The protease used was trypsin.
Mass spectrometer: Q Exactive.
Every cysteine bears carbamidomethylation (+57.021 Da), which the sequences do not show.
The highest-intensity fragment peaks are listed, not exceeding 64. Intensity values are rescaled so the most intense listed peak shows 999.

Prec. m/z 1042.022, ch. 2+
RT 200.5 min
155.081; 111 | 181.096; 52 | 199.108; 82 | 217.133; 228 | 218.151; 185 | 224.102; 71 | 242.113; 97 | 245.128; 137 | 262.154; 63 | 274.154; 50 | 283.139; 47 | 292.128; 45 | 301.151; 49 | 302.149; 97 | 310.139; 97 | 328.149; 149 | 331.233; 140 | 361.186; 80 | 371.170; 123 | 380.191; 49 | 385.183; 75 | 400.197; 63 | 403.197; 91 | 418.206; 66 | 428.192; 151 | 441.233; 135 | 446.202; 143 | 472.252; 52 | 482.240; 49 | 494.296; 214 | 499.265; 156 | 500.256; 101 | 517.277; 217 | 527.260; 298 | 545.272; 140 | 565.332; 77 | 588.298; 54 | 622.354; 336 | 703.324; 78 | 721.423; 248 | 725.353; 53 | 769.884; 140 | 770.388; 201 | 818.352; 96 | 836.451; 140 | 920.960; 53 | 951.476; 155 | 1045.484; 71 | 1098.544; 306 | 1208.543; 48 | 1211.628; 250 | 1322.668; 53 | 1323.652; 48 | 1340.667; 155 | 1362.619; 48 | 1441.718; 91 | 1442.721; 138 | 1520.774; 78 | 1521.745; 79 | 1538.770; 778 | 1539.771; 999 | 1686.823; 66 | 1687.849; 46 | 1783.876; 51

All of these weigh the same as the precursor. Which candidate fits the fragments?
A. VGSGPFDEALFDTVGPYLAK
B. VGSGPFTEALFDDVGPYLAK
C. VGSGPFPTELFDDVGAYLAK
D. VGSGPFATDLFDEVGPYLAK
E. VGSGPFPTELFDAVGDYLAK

Option C. The matched b and y ions number 7 for A, 7 for B, 17 for C, 7 for D and 13 for E.

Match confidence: very high
Ions assigned:
y2	218.151
y3	331.233
y4	494.296
y5	565.332
y6	622.354
y7	721.423
y8	836.451
y9	951.476
y10	1098.544
y11	1211.628
y12	1340.667
y13	1441.718
y14	1538.770
y14^2+	769.884
b4	301.151
b6	545.272
b13	1362.619
y12-H2O	1322.668
y12-NH3	1323.652
y14-NH3	1521.745
b4-H2O	283.139
b5-H2O	380.191
b6-H2O	527.260
b8-H2O	725.353
a6	517.277
internal GP	155.081
internal PT-H2O	181.096
internal PT	199.108
internal PF-CO	217.133
internal SGP-H2O	224.102
internal SGP	242.113
internal PF	245.128
internal GAY	292.128
internal GPF	302.149
internal PTE-H2O	310.139
internal PTE	328.149
internal PTEL	441.233
internal PTELF	588.298
internal PTELFD	703.324
y14^2+ 13C	770.388
y13 13C	1442.721
y14 13C	1539.771